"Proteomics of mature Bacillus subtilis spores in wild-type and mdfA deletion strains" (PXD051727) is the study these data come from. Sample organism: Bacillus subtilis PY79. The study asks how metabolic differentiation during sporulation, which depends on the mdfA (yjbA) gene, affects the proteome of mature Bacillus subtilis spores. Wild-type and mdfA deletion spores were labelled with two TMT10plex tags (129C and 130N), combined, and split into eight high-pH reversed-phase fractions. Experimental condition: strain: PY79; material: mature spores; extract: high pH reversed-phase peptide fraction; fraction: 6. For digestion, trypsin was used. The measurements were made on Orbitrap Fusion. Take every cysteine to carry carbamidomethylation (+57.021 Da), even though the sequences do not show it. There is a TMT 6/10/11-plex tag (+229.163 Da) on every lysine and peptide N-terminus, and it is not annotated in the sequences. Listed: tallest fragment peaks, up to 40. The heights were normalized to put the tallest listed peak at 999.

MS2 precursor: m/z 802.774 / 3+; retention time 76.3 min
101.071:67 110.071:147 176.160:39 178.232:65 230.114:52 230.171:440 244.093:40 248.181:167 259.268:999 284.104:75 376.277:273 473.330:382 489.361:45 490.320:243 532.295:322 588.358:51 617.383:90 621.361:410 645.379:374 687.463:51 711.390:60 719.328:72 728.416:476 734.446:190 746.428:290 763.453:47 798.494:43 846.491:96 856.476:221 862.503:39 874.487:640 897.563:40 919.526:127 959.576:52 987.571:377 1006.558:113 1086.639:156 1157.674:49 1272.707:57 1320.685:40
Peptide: TSNITQLVADQSGQIMNK
How sure: confident, 99%
Elemental formula: C96[13C]8H178N26[15N]2O34S | Calculated monoisotopic mass: 2405.2990 Da | Bond coverage: 15 of 17 | Protein match: Uncharacterized protein YtxH (ytxH, P40780) | Protein's organism: Bacillus subtilis | Measured neutral mass: 2405.300 Da
Peak labels:
874.487	b6
728.416	b5-H2O
230.171	intact tag
621.361	y3
987.571	b7
645.379	b4
532.295	b3
746.428	b5
376.277	y1
490.320	y2
856.476	b6-H2O
734.446	y4
1086.639	b8
919.526	y6
1006.558	y7
846.491	a6
617.383	a4
101.071	imm(Q)
1272.707	b10
230.114	internal TQ
959.576	a7
1157.674	b9
244.093	internal DQ
1320.685	y10
862.503	y5